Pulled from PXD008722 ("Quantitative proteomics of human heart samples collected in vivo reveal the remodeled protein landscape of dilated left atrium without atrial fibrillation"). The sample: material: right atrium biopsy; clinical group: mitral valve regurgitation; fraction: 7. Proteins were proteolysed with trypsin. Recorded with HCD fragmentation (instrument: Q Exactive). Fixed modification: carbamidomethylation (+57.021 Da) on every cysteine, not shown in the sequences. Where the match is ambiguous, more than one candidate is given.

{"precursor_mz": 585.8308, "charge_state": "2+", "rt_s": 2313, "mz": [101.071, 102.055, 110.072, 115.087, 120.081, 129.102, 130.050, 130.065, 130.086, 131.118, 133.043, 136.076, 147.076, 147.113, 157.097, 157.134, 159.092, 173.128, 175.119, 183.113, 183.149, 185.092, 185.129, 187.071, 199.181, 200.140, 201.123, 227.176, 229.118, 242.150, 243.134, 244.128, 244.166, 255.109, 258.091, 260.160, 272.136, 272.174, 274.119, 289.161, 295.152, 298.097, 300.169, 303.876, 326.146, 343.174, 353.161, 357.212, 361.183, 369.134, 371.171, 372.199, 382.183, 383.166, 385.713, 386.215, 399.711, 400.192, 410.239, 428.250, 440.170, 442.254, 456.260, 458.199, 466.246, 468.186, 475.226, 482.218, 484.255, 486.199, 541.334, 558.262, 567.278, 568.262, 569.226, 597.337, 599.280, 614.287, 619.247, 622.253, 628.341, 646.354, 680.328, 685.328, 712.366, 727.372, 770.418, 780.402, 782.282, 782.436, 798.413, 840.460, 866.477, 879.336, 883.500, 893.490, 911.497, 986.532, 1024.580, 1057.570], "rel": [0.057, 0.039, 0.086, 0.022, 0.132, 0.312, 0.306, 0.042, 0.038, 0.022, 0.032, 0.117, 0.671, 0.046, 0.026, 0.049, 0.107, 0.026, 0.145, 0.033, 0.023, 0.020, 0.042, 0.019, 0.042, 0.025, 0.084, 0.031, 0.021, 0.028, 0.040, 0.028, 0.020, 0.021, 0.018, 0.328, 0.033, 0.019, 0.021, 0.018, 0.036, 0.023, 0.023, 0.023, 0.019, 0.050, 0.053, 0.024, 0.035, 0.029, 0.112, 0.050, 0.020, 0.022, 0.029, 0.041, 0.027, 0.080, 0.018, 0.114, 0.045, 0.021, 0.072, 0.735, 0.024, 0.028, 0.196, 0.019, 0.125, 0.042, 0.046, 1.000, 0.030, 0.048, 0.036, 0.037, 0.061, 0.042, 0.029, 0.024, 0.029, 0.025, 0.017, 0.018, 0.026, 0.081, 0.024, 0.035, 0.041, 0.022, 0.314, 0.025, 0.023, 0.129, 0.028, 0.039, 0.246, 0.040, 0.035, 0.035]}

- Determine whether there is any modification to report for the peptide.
  No, none.

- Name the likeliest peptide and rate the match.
  - IAKDPSWIIQ (prob. 0.99)

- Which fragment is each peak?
  y1	147.076
y2	260.160
b7	798.413
y1-NH3	130.050
b8	911.497
int. PSWI	484.255
b4	428.250
int. PSW	371.171
immonium W	159.092
immonium Q	101.071
int. PSW-H2O	353.161
a2	157.134
int. DPSW	486.199
b2	185.129
y8	986.532
y2-NH3	243.134
b8-H2O	893.490
int. PSWII	597.337
y9	1057.570
b9	1024.580
b7-H2O	780.402
y5-H2O	628.341
a8	883.500
y2-H2O	242.150
b7++	399.711
y5	646.354
a7	770.418
b4-H2O	410.239